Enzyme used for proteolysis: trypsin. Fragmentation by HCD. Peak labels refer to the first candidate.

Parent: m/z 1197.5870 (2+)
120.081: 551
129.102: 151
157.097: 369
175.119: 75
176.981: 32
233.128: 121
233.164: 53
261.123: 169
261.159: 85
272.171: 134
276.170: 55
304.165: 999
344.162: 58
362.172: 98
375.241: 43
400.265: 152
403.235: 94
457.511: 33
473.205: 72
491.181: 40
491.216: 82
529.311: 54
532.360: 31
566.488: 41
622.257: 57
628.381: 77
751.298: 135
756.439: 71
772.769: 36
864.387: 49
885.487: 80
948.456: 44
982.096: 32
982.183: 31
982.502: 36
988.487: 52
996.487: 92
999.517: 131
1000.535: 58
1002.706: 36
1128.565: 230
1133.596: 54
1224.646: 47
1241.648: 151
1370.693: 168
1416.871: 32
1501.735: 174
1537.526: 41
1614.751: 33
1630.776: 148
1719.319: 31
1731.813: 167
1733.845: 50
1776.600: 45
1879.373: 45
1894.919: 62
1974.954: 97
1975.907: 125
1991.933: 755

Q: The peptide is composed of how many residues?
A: 19 residues long.

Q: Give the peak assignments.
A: 175.119 = y1 | 272.171 = y2 | 400.265 = y3 | 529.311 = y4 | 628.381 = y5 | 756.439 = y6 | 885.487 = y7 | 999.517 = y8 | 1128.565 = y9 | 1241.648 = y10 | 1370.693 = y11 | 1501.735 = y12 | 1630.776 = y13 | 1731.813 = y14 | 1991.933 = y16 | 157.097 = b1 | 304.165 = b2 | 403.235 = b3 | 982.502 = y8-17 | 129.102 = a1 | 276.170 = a2 | 375.241 = a3 | 233.128 = int(PY-28) | 261.123 = int(PY) | 344.162 = int(PYT-18) | 362.172 = int(PYT) | 491.181 = int(TEME) | 491.216 = int(PYTE) | 622.257 = int(PYTEM) | 751.298 = int(PYTEME) | 120.081 = imm F

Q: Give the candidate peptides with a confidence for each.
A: {"[+43.0058]-LFVPYTEMEIENEQVEKPR": "almost certain"}

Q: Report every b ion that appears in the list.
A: b1, b2 and b3.

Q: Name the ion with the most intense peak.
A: The signal at m/z 304.165 is annotated b2: the first 2 residues (LF), charge 1+.